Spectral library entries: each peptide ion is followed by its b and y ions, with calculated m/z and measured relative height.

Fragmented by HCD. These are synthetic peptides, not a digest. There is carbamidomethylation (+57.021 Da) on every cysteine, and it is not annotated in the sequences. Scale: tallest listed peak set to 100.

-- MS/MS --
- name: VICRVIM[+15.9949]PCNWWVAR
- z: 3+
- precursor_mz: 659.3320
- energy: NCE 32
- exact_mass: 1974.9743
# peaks
[1088.509,100] y8; [882.418,90] y13++; [888.479,72] b7; [831.426,68] y6; [531.304,64] y4; [741.444,45] b6; [717.383,40] y5; [175.119,35] y1
[628.360,29] b5; [529.292,28] b4; [544.758,28] y8++; [938.960,26] y14++; [345.224,26] y3; [213.160,26] b2; [991.457,20] y7; [246.156,17] y2
[444.743,12] b7++; [314.684,9] b5++; [802.403,7] y12++; [1259.606,6] b10; [723.346,5] b11++; [618.276,5] y9++; [371.226,5] b6++; [1235.545,4] y9
[1145.563,3] b9; [724.352,3] y11++; [265.149,2] b4++; [416.217,2] y6++; [493.270,2] b8++

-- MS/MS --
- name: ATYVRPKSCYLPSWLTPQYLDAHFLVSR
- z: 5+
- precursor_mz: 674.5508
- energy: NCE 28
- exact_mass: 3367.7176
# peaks
[723.380,100] y12++; [482.589,49] y12+++; [855.427,37] b14++; [674.854,30] y11++; [610.825,29] y10++; [621.372,26] y5; [762.387,25] b13++; [773.904,23] y13++
[674.349,22] b17+++; [1220.642,20] y10; [415.238,20] y7++; [944.495,19] y8; [591.325,18] b5; [641.998,16] b16+++; [829.468,14] y7; [474.303,14] y4
[1057.579,13] y9; [758.431,12] y6; [847.426,11] b21+++; [670.345,11] b11++; [911.969,9] b15++; [361.219,8] y3; [529.293,8] y9++; [175.119,8] y1
[516.272,8] y13+++; [1339.683,7] b11; [173.092,7] b2; [262.151,6] y2; [472.751,5] y8++; [379.719,5] y6++; [962.493,5] b16++; [718.871,4] b12++
[336.155,4] b3; [769.404,4] y19+++; [613.803,3] b10++; [435.224,3] b4; [570.620,2] b14+++; [1348.701,2] y11; [677.355,2] y17+++; [894.456,2] y22+++
[816.473,2] b7

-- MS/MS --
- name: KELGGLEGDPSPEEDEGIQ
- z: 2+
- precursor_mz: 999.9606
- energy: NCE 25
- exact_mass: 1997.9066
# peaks
[870.384,100] b17++; [899.447,80] b9; [926.926,79] b18++; [1083.532,48] b11; [1100.474,29] y10; [916.389,25] y8; [727.398,23] b7; [841.873,22] b16++
[147.076,22] y1; [598.356,19] b6; [777.352,17] b15++; [260.160,9] y2; [784.420,8] b8; [371.229,7] b3; [1438.670,6] b14; [1309.627,6] b13
[317.182,6] y3; [719.838,5] b14++; [1272.523,5] y12; [446.225,4] y4; [561.251,3] y5; [996.500,3] b10; [485.272,3] b5; [690.294,3] y6
[428.250,3] b4; [1215.501,3] y11; [1553.697,2] b15; [258.145,2] b2; [1401.565,2] y13; [1682.739,2] b16

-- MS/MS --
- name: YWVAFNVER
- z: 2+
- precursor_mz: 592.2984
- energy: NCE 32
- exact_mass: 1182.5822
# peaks
[834.447,100] y7; [735.378,67] y6; [350.150,53] b2; [664.341,23] y5; [175.119,8] y1; [517.273,7] y4; [1020.526,6] y8; [449.218,5] b3
[403.230,2] y3; [304.162,2] y2; [520.255,1] b4; [510.767,1] y8++; [667.324,1] b5; [368.193,1] y6++

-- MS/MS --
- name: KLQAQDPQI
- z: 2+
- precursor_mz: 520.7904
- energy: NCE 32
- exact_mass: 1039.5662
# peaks
[684.367,100] b6; [357.213,19] y3; [909.479,19] b8; [569.341,16] b5; [370.245,16] b3; [132.102,14] y1; [441.282,8] b4; [781.420,6] b7
[391.214,5] b7++; [472.240,4] y4; [260.160,4] y2; [242.186,4] b2; [342.687,4] b6++; [285.174,1] b5++; [671.336,1] y6; [455.243,1] b8++

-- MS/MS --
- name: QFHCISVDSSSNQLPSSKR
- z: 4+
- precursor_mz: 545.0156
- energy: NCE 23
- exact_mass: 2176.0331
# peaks
[653.323,100] y12++; [595.810,44] y11++; [574.331,34] y5; [702.857,25] y13++; [746.374,22] y14++; [552.294,20] y10++; [508.778,14] y9++; [387.174,10] b6++
[494.221,10] b8++; [773.340,8] b6; [435.885,6] y12+++; [745.820,5] b13++; [287.669,5] y5++; [686.308,4] b5; [343.658,4] b5++; [465.262,4] y8++
[573.224,3] b4; [468.907,3] y13+++; [397.542,3] y11+++; [436.708,3] b7++; [537.737,3] b9++; [687.415,2] y6; [872.408,2] b7; [683.665,2] y18+++
[681.791,2] b12++; [634.643,2] y17+++; [287.116,2] b4++; [175.119,1] y1; [987.435,1] b8; [588.956,1] y16+++; [368.532,1] y10+++; [413.193,1] b3
[815.473,1] y7; [668.314,1] b18+++; [581.253,1] b10++